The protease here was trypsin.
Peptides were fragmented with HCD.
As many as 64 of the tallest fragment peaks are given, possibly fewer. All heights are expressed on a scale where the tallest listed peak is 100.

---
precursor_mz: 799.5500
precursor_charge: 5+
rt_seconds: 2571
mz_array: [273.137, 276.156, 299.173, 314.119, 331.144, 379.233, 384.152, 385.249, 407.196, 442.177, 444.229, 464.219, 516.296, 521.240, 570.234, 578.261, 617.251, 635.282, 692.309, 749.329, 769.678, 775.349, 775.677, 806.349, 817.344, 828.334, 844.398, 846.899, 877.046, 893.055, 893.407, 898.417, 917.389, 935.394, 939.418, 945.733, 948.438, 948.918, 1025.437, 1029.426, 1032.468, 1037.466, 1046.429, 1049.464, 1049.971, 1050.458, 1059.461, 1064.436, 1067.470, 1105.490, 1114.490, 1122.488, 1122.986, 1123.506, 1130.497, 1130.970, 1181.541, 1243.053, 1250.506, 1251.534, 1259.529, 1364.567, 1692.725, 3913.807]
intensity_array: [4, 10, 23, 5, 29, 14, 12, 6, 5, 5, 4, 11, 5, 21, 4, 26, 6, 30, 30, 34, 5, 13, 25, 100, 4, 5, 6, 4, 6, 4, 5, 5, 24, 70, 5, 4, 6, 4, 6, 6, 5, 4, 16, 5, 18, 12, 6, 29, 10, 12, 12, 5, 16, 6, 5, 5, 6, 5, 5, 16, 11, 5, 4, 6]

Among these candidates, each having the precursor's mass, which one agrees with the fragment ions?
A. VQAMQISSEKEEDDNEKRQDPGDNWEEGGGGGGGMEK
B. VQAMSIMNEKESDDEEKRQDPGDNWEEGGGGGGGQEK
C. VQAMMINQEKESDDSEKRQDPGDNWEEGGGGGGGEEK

A
b and y ions matched to peaks: 18 for A, 3 for B and 2 for C.

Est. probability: 0.99
Assignments:
276.16 → y2
299.17 → b3
331.14 → internal-QAM
384.15 → internal-PGDN
407.20 → y3
444.23 → internal-AMQI
464.22 → y4
521.24 → y5
570.23 → internal-PGDNW
578.26 → y6
617.25 → y13-NH3²⁺
635.28 → y7
692.31 → y8
749.33 → y9
806.35 → y10
817.34 → y17²⁺
917.39 → b16²⁺
935.39 → y11
1046.43 → y12-H2O
1050.46 → y29³⁺
1064.44 → y12
1123.51 → b19²⁺
1250.51 → y13
1251.53 → y24-NH3²⁺
1364.57 → y14